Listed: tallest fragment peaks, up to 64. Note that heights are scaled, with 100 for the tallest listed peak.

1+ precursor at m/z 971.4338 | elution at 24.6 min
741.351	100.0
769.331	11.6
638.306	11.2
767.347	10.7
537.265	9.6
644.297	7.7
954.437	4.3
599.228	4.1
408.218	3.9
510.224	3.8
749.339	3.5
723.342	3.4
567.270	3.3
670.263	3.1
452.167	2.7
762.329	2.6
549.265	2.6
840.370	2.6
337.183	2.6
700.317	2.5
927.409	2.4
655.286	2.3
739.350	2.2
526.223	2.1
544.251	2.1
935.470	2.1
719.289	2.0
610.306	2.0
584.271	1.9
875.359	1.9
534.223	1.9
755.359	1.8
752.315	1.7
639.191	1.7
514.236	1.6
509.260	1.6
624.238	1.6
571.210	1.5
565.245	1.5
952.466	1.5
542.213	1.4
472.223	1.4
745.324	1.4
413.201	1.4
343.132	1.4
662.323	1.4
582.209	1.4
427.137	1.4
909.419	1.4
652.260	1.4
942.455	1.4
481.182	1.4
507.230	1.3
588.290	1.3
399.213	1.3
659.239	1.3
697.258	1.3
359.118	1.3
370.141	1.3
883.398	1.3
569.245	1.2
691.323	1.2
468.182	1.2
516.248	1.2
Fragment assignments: {"644.297": "y6", "741.351": "y7", "567.270": "b6", "638.306": "b7", "767.347": "b8", "723.342": "y7-18", "549.265": "b6-18", "749.339": "b8-18", "610.306": "a7", "739.350": "a8", "337.183": "internal PPAA", "408.218": "internal PPAAA", "537.265": "internal PPAAAE"}
Matches: {"TEPPAAAEW": 0.99}
Modifications: none; Formula: C44H62N10O15; Calculated mass: 970.4396 Da; Mass error: -13.5 ppm; Cleavages seen: 5 of 8; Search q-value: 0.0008; Protein match: Zinc finger SWIM domain-containing protein 8 (ZSWIM8, A7E2V4)

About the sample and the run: In terms of species, the sample is from Homo sapiens. Sample details: material: pleural effusion cells; clinical group: epithelioid malignant pleural mesothelioma; extract: HLA class I peptides (W6/32 immunoprecipitation). The experiment did not involve protease digestion of the sample. What were the spectra measured on? Bruker Daltonics timsTOF series.